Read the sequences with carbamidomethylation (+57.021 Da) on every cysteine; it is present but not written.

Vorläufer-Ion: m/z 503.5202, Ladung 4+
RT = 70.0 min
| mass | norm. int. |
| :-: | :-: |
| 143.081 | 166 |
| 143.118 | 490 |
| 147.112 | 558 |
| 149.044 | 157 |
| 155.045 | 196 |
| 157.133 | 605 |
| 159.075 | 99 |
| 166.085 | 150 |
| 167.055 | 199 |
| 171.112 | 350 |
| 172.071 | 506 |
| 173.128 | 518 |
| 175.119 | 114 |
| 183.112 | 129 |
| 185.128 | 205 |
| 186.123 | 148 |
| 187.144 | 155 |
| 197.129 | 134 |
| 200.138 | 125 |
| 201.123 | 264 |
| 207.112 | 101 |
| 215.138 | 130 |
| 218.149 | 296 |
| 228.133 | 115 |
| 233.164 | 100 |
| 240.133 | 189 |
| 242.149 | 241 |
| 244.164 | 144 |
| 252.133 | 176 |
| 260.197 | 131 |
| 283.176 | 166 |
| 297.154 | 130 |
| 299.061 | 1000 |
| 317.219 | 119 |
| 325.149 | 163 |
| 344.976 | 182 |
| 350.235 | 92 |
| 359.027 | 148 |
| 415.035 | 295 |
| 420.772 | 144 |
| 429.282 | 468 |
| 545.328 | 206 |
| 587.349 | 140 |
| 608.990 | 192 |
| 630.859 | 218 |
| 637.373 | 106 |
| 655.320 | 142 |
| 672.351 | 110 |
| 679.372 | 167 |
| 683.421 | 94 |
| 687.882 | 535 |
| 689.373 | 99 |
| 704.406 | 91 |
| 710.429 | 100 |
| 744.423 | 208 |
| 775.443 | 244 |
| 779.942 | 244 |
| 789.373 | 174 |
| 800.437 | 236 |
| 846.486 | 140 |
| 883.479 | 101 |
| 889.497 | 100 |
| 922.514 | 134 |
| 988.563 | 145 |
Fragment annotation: 143.081 b2, 147.112 y1, 429.282 y4, 637.373 y6, 683.421 b7, 800.437 y7, 846.486 b8, 883.479 y8-CH4SO
Possible sequences:
1. AAGLRTLYAFM(ox)YAHPGKK (90%)
Calculated monoisotopic mass: 2010.0509 Da
Precursor mass error: +0.4 ppm
Explained intensity: 14%
Backbone bonds with an ion: 7 of 17
Precursor neutral mass: 2010.052 Da
Residues the ladder does not order: G3-L7, A9-M11, A13-H14, P15-K17

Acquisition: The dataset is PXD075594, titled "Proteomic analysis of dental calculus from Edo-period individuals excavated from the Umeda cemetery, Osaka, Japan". Recorded for this sample: organism: Homo sapiens; material: dental calculus (archaeological). Digestion protease: trypsin. Acquired on Q Exactive Plus with HCD.